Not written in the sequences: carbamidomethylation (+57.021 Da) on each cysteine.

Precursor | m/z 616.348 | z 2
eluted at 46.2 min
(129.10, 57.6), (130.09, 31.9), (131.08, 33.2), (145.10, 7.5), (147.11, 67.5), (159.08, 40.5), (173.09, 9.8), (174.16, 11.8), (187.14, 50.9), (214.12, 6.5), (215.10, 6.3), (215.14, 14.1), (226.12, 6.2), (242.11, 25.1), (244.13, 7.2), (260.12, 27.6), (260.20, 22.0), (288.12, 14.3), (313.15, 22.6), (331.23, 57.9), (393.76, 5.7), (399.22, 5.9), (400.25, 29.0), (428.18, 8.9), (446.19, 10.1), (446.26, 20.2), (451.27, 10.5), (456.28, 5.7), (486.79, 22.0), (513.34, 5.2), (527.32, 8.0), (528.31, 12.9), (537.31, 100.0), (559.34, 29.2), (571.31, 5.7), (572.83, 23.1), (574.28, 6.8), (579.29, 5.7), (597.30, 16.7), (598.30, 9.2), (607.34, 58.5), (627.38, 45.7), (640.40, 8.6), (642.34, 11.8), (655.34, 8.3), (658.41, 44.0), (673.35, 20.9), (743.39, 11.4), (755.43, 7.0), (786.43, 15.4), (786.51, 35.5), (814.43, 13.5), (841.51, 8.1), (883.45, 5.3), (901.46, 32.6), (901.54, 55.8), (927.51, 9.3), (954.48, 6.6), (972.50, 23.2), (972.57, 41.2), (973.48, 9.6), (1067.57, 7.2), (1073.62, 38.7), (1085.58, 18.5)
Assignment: SATADKVLDALK
Certainty: firm
Modified residues: none; Molecular formula: C53H94N14O19; Monoisotopic mass: 1230.6820 Da; Intensity explained: 79%; Bonds covered: 11 of 11; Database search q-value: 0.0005; Stretches of unproven order: none
Labelled peaks: 129.10 y1-H2O, 130.09 y1-NH3, 131.08 a2, 145.10 int(AT-CO), 147.11 y1, 159.08 b2, 173.09 int(AT), 242.11 b3-H2O, 244.13 int(DK), 260.12 b3, 260.20 y2, 288.12 int(TAD), 313.15 b4-H2O, 331.23 y3, 393.76 y7 2+, 399.22 int(VLDA), 428.18 b5-H2O, 446.19 b5, 446.26 y4, 451.27 y8 2+, 456.28 int(DKVL), 486.79 y9 2+, 528.31 y10-H2O 2+, 537.31 y10 2+, 559.34 y5, 572.83 y11 2+, 574.28 b6, 607.34 precursor-H2O 2+, 640.40 y6-H2O, 655.34 b7-H2O, 658.41 y6, 673.35 b7, 786.43 b8, 786.51 y7, 883.45 b9-H2O, 901.46 b9, 901.54 y8, 954.48 b10-H2O, 972.50 b10, 972.57 y9, 1067.57 b11-H2O, 1073.62 y10, 1085.58 b11

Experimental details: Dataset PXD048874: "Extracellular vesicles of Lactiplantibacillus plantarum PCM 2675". Proteins carried in extracellular vesicles of the probiotic Lactiplantibacillus plantarum PCM 2675 were identified by shotgun proteomics. Vesicles were isolated from cells grown on MRS agar, and two biological replicates were analysed; there is no comparison group in this dataset. Protein cleavage by trypsin. Acquisition was done on Q Exactive HF.